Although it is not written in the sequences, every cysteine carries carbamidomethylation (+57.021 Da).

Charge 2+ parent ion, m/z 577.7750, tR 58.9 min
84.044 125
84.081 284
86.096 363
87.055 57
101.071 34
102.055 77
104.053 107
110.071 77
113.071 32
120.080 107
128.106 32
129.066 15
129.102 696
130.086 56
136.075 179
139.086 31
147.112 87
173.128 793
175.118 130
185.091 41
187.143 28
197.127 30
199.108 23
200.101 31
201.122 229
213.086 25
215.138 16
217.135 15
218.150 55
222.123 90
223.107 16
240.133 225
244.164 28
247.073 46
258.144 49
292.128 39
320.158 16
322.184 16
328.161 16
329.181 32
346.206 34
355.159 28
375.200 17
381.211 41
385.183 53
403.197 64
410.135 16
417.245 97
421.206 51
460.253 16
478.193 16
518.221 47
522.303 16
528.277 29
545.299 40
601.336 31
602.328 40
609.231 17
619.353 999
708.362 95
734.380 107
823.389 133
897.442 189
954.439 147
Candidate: SLMDYQAQAK
Posterior probability: 90%
Explained intensity: 56%
Protein's organism: Mytilus edulis
Stretches of unproven order: S1-L2
Ions assigned: 84.044 [Imm-Q-NH3]; 84.081 [Imm-K-NH3]; 86.096 [Imm-L/I]; 101.071 [Imm-Q]; 104.053 [Imm-M]; 129.102 [y1-H2O]; 130.086 [y1-NH3]; 136.075 [Imm-Y]; 147.112 [y1]; 173.128 [a2]; 201.122 [b2]; 218.150 [y2]; 328.161 [QAQ internal]; 329.181 [y3-NH3]; 346.206 [y3]; 403.197 [y7-H2O^2+]; 410.135 [MDY internal]; 417.245 [y4]; 478.193 [DYQA internal]; 528.277 [y5-NH3]; 545.299 [y5]; 708.362 [y6]; 823.389 [y7]; 954.439 [y8]
Another precursor seems to contribute: EKYDPSLFR/2 at m/z 577.80, with 175.118 [y1]; 258.144 [b2]; 322.184 [y2]; 421.206 [b3]; 522.303 [y4]; 619.353 [y5]; 734.380 [y6]; 897.442 [y7]

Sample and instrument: Species of origin: Mytilus edulis. Conditions of this sample: material: digestive gland mitochondria; extract: phosphoprotein enrichment; treatment: hypoxia-reoxygenation (10 min anoxia, 15 min reoxygenation). The digest was prepared with trypsin. Instrument used: Q Exactive.